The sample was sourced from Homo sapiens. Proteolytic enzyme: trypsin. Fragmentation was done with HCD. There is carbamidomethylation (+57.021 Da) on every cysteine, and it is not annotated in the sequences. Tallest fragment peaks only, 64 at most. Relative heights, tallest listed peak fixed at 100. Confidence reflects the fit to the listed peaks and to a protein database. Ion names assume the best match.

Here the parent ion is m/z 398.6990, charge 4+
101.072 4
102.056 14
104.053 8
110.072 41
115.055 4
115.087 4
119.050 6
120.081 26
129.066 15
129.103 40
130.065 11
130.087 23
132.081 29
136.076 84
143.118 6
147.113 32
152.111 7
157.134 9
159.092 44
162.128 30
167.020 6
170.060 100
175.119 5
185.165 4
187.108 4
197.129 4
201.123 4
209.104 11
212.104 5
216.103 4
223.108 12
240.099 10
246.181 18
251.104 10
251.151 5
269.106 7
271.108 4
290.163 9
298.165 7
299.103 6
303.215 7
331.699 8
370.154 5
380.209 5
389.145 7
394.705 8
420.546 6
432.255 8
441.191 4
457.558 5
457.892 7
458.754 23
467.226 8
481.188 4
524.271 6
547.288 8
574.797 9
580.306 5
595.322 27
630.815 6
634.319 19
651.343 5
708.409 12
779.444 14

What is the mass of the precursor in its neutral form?
1590.767 Da = 4 × (m/z − 1.00728).

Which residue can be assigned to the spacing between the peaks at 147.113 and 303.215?
It works out to 156.102, which fits arginine (R) (residue mass 156.101).

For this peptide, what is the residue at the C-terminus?
Lysine, i.e. K.

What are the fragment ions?
136.076 imm Y; 159.092 imm W; 110.072 imm H; 129.103 y1-18; 147.113 y1; 595.322 y4; 130.087 y1-17; 458.754 y7(2+); 779.444 y6; 102.056 imm E; 708.409 y5; 574.797 y9(2+); 104.053 imm M; 432.255 y3; 152.111 y2(2+); 303.215 y2; 298.165 y4(2+); 524.271 y8(2+); 370.154 int(TMH); 101.072 imm Q; 441.191 int(TMHA)

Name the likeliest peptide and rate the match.
WEQTMHAIYERK (high)

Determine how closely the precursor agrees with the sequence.
m/z calculated: 398.6976. Resulting error: +3.5 ppm.